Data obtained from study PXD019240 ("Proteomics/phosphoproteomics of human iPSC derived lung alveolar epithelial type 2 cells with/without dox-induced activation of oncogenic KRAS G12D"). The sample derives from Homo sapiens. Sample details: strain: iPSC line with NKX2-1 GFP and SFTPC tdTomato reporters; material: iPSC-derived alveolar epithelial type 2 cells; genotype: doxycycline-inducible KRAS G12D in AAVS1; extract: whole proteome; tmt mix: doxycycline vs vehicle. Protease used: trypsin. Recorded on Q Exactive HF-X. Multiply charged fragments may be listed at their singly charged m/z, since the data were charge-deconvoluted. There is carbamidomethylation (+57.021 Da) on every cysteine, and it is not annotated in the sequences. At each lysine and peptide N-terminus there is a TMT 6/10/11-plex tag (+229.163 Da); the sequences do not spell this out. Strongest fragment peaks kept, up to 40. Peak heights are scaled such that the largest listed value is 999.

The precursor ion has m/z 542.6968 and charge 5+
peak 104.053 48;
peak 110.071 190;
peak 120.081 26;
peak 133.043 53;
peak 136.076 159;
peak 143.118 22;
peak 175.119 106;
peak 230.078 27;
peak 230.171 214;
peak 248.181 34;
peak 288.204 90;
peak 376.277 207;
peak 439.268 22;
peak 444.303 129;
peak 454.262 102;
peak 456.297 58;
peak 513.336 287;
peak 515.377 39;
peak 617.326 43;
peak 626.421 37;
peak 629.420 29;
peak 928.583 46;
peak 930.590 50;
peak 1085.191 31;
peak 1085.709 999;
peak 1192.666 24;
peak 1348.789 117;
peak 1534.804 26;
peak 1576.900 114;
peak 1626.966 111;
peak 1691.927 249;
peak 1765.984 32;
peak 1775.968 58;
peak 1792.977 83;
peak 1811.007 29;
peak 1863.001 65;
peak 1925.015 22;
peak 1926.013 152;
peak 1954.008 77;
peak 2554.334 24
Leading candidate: CKEKDLDDTCMLHK
Reliability: confident, 99%
PTMs: only the fixed ones | Calculated monoisotopic mass: 2708.4471 Da | Precursor error: +0.2 ppm | Bond coverage: 7 of 13 | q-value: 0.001 | Protein: Histone-lysine N-methyltransferase SETD2 (SETD2, Q9BYW2) | Location: 727-740 | Organism: Homo sapiens | Residues whose order the peaks leave open: C1-D5, L6-D7, C10-M11
Peak labels:
peak 104.053 48 = immonium M;
peak 110.071 190 = immonium H;
peak 120.081 26 = unknown;
peak 133.043 53 = immonium C(cam);
peak 136.076 159 = unknown;
peak 143.118 22 = unknown;
peak 175.119 106 = unknown;
peak 230.078 27 = unknown;
peak 230.171 214 = cleaved tag;
peak 248.181 34 = unknown;
peak 288.204 90 = unknown;
peak 376.277 207 = y1;
peak 439.268 22 = unknown;
peak 444.303 129 = unknown;
peak 454.262 102 = unknown;
peak 456.297 58 = unknown;
peak 513.336 287 = y2;
peak 515.377 39 = unknown;
peak 617.326 43 = unknown;
peak 626.421 37 = y3;
peak 629.420 29 = unknown;
peak 928.583 46 = unknown;
peak 930.590 50 = unknown;
peak 1085.191 31 = unknown;
peak 1085.709 999 = unknown;
peak 1192.666 24 = unknown;
peak 1348.789 117 = b5;
peak 1534.804 26 = unknown;
peak 1576.900 114 = b7;
peak 1626.966 111 = unknown;
peak 1691.927 249 = b8;
peak 1765.984 32 = unknown;
peak 1775.968 58 = unknown;
peak 1792.977 83 = b9;
peak 1811.007 29 = unknown;
peak 1863.001 65 = unknown;
peak 1925.015 22 = unknown;
peak 1926.013 152 = unknown;
peak 1954.008 77 = unknown;
peak 2554.334 24 = unknown